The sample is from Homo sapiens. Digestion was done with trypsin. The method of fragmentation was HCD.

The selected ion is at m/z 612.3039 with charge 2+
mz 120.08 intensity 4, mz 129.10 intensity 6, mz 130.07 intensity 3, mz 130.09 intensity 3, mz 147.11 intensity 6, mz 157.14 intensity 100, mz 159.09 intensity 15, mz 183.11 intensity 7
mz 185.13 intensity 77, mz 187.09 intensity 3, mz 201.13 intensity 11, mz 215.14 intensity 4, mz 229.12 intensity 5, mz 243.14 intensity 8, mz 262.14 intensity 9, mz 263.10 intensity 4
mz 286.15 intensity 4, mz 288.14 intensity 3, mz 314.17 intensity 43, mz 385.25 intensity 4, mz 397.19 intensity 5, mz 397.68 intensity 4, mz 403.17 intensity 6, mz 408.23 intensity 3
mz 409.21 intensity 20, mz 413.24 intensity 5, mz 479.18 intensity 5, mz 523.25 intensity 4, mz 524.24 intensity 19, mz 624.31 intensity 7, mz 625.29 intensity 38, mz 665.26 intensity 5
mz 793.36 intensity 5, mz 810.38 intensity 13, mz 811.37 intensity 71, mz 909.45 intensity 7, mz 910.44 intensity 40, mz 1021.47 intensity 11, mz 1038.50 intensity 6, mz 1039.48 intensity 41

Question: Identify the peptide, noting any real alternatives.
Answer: {"ALEVWTDFN(+0.98)K": 0.99}

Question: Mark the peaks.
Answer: 120.08 [imm(F)]; 129.10 [y1-H2O]; 130.09 [y1-NH3]; 147.11 [y1]; 157.14 [a2]; 159.09 [imm(W)]; 185.13 [b2]; 201.13 [EV-CO internal]; 215.14 [LE-CO internal]; 229.12 [EV internal]; 243.14 [LE internal]; 262.14 [y2]; 263.10 [DF internal]; 288.14 [WT internal]; 314.17 [b3]; 385.25 [a4]; 397.68 [y6-NH3 2+]; 403.17 [WTD internal]; 409.21 [y3]; 413.24 [b4]; 479.18 [TDFN(+0.98) internal]; 524.24 [y4]; 625.29 [y5]; 793.36 [y6-H2O]; 811.37 [y6]; 910.44 [y7]; 1021.47 [y8-H2O]; 1039.48 [y8]

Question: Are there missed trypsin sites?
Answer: Missed sites: 0.

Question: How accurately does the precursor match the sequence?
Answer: theoretical_mz=612.3008; error=+5.1 ppm.

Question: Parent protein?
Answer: Disintegrin and metalloproteinase domain-containing protein 30 (ADAM30, Q9UKF2), residues 252 to 261.

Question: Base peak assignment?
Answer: Identity of m/z 157.14: a2 - the first 2 residues (AL), charge 1+, minus CO.